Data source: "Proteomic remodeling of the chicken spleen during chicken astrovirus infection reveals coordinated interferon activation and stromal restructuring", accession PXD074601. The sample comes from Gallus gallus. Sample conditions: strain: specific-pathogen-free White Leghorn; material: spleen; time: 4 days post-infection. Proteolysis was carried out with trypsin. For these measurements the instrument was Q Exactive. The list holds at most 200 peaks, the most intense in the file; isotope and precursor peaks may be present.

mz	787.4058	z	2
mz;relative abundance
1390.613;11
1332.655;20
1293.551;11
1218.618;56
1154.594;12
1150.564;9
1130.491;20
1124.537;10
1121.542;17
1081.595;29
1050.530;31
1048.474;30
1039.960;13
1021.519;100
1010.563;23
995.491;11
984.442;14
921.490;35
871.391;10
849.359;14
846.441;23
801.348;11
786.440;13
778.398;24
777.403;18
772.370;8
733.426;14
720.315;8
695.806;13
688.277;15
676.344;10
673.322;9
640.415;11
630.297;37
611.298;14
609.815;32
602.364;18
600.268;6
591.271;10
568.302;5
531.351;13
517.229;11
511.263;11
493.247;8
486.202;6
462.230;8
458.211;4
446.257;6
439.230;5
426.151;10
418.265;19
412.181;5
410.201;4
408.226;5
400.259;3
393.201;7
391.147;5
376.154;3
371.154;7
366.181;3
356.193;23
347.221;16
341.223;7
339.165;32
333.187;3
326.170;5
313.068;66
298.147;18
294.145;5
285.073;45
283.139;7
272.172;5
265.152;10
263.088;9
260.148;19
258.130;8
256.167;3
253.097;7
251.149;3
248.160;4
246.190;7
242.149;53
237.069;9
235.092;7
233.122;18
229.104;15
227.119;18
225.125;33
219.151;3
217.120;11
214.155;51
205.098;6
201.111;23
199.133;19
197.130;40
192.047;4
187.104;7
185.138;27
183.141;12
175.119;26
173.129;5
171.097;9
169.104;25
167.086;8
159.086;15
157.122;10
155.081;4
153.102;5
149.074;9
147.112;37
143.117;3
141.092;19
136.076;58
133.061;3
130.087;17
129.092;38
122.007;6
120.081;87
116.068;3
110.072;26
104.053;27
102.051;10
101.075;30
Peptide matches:
#1 QLNPAEGMMAIATVK - 90%
#2 LQNPAEGMMAIATVK - 10%
The peaks leave doubt about the order of one residue pair.
Modified residues: none
Molecular formula: C67H116N18O21S2
Intensity explained: 27%
Order not shown by the fragments: Q1-L2, P4-A5, G7-M8, M9-A10, A12-V14
Fragment assignments for the leading candidate: 104.05 M immonium; 130.09 y1-17; 147.11 y1; 214.16 a2; 225.13 b2-17; 242.15 b2; 256.17 int. AIA; 283.14 int. NPA; 339.17 b3-17; 356.19 b3; 391.15 int. GMMA; 400.26 y4-18; 412.18 int. NPAE; 418.27 y4; 486.20 int. PAEGM; 531.35 y5; 609.82 y12(2+); 733.43 y7; 778.40 precursor-18(2+); 921.49 y9; 1050.53 y10; 1218.62 y12; 1332.66 y13